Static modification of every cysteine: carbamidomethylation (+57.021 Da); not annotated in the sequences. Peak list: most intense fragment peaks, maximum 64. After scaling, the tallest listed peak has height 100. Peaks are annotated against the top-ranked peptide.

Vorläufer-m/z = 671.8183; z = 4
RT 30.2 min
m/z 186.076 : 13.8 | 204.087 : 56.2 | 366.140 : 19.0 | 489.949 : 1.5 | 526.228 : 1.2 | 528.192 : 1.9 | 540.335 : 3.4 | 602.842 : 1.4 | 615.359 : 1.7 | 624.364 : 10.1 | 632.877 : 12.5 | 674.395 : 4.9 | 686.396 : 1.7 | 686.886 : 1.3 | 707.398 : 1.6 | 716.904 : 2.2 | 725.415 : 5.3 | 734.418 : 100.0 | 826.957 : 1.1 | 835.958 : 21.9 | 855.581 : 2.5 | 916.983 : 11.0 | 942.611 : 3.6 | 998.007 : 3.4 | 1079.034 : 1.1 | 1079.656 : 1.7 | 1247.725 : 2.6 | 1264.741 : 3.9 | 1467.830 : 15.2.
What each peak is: 734.418 [Y1 2+]; 204.087 [oxonium HexNAc]; 835.958 [Y2 2+]; 366.140 [oxonium HexHexNAc]; 1467.830 [Y1]; 186.076 [oxonium HexNAc-H2O]; 632.877 [Y0 2+]; 916.983 [Y3 2+]; 1264.741 [Y0]; 942.611 [y_9]; 998.007 [Y4 2+]; 540.335 [y_10 2+]; 855.581 [y_8]; 528.192 [oxonium Hex2HexNAc]; 1079.656 [y_10]; 489.949 [Y1 3+]; 1079.034 [Y5 2+]
First choice: AN(+1419.50)HSGAVVLLKR, probability 90%
Mods: an N-glycan of composition HexNAc3Hex5 on N2
Molecular formula: C109H186N22O55
Calculated monoisotopic mass: 2683.2434 Da
Error: +0.3 ppm
Matched intensity: 89%
Protein: Integrin alpha-6 (Itga6, Q61739)
Location: 283-294
Observed mass: 2683.244 Da
Stretches of unproven order: A1-N2, G5-R12

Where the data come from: Sample species: Mus musculus. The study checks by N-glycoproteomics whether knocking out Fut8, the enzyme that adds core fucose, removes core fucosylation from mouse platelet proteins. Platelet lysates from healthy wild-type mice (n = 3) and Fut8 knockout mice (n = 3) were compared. Recorded for this sample: material: platelet lysate; extract: HILIC glycopeptide enrichment of tryptic peptides. Digestion was done with trypsin. MS instrument: Orbitrap Exploris 480 | fragmentation: HCD.